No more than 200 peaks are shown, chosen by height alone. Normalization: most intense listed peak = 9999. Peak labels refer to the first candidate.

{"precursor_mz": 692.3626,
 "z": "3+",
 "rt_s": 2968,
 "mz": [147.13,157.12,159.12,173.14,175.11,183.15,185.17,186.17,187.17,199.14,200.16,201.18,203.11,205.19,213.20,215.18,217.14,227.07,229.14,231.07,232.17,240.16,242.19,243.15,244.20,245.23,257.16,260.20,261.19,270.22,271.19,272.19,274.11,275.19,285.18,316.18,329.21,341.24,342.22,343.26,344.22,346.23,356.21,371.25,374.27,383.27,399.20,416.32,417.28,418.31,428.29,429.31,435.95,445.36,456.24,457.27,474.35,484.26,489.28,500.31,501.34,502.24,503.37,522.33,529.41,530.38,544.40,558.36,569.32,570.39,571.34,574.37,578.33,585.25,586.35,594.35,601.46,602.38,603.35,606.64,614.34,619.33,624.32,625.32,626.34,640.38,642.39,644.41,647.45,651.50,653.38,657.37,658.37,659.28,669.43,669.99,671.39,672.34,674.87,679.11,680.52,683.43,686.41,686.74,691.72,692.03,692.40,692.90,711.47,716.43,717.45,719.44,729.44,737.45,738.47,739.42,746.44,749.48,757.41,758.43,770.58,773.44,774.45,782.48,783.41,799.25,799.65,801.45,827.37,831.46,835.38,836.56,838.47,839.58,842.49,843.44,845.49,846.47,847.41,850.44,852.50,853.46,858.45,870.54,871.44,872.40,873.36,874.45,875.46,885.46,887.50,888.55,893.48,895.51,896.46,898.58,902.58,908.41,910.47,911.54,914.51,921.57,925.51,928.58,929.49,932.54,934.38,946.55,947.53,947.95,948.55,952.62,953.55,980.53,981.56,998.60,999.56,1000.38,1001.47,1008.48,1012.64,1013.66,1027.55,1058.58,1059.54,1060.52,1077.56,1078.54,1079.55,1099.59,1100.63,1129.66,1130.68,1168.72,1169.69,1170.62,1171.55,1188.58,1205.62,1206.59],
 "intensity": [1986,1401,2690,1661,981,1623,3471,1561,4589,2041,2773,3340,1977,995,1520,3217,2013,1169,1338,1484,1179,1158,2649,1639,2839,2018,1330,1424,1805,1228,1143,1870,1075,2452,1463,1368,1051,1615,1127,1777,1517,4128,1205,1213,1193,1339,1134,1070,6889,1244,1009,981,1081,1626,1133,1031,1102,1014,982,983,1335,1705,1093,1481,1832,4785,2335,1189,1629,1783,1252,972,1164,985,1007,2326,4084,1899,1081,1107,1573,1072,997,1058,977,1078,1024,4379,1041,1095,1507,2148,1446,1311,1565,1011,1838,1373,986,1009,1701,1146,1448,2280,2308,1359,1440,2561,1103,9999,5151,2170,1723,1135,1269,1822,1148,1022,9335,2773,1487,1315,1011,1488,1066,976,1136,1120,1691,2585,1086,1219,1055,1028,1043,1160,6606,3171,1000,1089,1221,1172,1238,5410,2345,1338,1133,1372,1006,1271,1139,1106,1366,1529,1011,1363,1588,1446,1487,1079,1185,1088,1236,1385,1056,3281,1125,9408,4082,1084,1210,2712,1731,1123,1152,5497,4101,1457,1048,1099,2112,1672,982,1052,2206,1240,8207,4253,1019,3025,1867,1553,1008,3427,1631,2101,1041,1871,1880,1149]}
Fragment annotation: 716.43 y8, 946.55 y10, 757.41 b7, 1077.56 y11, 417.28 y5, 845.49 y9, 998.60 b9, 870.54 b8, 717.45 y8 isotope, 530.38 y6, 644.41 b6, 1078.54 y11 isotope, 346.23 y4, 999.56 b9 isotope, 601.46 y7, 947.53 y10 isotope, 846.47 y9 isotope, 200.16 b2 or y2-H2O, 758.43 b7 isotope, 275.19 y3, 871.44 b8 isotope, 147.13 y1, 602.38 y7 isotope, 1205.62 y12, 529.41 b5, 739.42 b7-H2O, 680.52 b12++, 1129.66 b10, 773.44 b14++, 418.31 y5 isotope, 852.50 b8-H2O, 1206.59 y12 isotope, 980.53 b9-H2O, 416.32 b4, 1130.68 b10 isotope
Interpretation: AKTDLDILQMTEDAIAAGAK
Estimated probability: 0.99
PTMs: none; Molecular formula: C88H151N23O32S; Monoisotopic mass: 2074.0616 Da; Share of listed intensity explained: 35%; Bonds covered: 15 of 19; Protein's organism: Nitrosopumilus maritimus; Precursor neutral mass: 2074.066 Da; Order not shown by the fragments: A1-D4, G18-A19

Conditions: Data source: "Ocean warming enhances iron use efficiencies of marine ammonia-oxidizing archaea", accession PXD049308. The analysed material came from Nitrosopumilus maritimus SCM1. Recorded for this sample: strain: SCM1; material: whole cells; medium: trace metal clean medium with 1 mM ammonia. Digestion was done with trypsin. Data were collected on Orbitrap Fusion. Expect fragment mass errors of up to 0.5 m/z.